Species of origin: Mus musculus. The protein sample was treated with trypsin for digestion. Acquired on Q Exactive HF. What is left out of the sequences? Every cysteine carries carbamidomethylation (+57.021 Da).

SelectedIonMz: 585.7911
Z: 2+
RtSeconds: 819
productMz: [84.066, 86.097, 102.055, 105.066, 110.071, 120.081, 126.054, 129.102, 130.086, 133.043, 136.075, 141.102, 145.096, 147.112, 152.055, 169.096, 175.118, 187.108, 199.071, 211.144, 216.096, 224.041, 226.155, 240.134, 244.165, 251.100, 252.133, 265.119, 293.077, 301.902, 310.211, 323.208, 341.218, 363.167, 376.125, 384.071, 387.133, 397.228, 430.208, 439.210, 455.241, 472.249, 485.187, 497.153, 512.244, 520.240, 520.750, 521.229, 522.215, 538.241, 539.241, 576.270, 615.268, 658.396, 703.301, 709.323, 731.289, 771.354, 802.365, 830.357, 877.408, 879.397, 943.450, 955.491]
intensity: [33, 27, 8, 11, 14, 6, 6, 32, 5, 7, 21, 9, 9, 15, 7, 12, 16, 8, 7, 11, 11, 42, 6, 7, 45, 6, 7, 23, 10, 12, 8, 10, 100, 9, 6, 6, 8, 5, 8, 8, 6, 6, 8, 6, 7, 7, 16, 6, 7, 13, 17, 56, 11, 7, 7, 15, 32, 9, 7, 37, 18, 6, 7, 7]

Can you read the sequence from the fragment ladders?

Precursor m/z 585.7911, charge 2+, neutral mass 1169.568 Da.

y series (read from the C-terminus; start 19.018, water plus a proton):
y1 147.112: +128.094 = K
y2 244.165: +97.053 = P
y3 341.218: +97.053 = P
y? 658.396: +317.178 = an unread stretch
y? 955.491: +297.095 = tentatively C(+57.02) + H, order unknown
From the last y ion to the whole peptide (MH+): 215.08 = tentatively N + T, or Q + S, order unknown

Stepping through the b ions from the N-terminus, beginning from a proton (1.007):
b2 216.096: +215.089 = tentatively N + T, or Q + S, order unknown
b3 376.125: +160.029 = C(+57.02)
b? 731.289: +355.164 = an unread stretch
b? 830.357: +99.068 = V
Mass difference, last b ion to MH+ minus H2O: 322.21 = an unread stretch

Across the two ladders, b 376.125 to the complement of y 658.396: 137.06 = H
Across the two ladders, b 731.289 to the complement of y 658.396: 218.10 = tentatively A + F, order unknown

What the steps support is [215.089 Da]CH[218.10 Da]VPPK; they leave the rest open.

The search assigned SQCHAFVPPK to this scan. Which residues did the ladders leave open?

SQ weighs 215.091, for the gap of 215.089.
AF weighs 218.106, for the gap of 218.10.
The whole peptide comes to 1169.565 Da, against 1169.568 measured.

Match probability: 99%
Labelled peaks:
110.071 → imm(H)
120.081 → imm(F)
129.102 → y1-H2O
130.086 → y1-NH3
133.043 → imm(C(cam))
147.112 → y1
199.071 → b2-NH3
216.096 → b2
226.155 → y2-H2O
244.165 → y2
323.208 → y3-H2O
341.218 → y3
376.125 → b3
455.241 → int(HAFV)
658.396 → y6
731.289 → b6
802.365 → a7
830.357 → b7
955.491 → y8